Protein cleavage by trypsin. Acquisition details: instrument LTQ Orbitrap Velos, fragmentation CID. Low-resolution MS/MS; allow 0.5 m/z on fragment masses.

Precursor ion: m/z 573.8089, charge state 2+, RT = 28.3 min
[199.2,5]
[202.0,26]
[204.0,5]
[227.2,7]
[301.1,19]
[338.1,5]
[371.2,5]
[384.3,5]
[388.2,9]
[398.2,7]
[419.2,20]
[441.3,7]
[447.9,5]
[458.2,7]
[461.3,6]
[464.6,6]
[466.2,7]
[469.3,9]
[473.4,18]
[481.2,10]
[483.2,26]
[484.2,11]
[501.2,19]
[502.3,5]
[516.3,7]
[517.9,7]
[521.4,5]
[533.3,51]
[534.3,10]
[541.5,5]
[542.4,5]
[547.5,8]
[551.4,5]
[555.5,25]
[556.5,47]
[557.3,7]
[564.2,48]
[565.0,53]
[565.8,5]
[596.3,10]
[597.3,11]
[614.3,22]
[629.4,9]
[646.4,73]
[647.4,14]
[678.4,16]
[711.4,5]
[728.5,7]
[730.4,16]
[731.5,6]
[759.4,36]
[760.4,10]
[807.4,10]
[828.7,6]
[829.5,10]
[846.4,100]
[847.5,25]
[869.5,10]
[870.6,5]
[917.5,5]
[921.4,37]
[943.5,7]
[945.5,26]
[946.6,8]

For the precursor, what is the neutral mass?
Taking the proton mass 1.00728 off the m/z and then multiplying by 2 gives 1145.603 Da.

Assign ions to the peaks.
202.0 -> b2; 204.0 -> y2; 301.1 -> b3; 388.2 -> b4; 419.2 -> y4; 473.4 -> y9 2+; 483.2 -> b5-H2O; 501.2 -> b5; 502.3 -> b5 M+1; 516.3 -> y5-NH3; 533.3 -> y5; 534.3 -> y5 M+1; 565.0 -> p-H2O 2+; 596.3 -> b6-H2O; 597.3 -> b6-NH3; 614.3 -> b6; 629.4 -> y6-NH3; 646.4 -> y6; 647.4 -> y6 M+1; 711.4 -> b7-NH3; 728.5 -> b7; 759.4 -> y7; 760.4 -> y7 M+1; 829.5 -> y8-NH3; 846.4 -> y8; 847.5 -> y8 M+1; 943.5 -> b9; 945.5 -> y9; 946.6 -> y9 M+1

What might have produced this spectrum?
1. SNVSLLNSQGK (99%)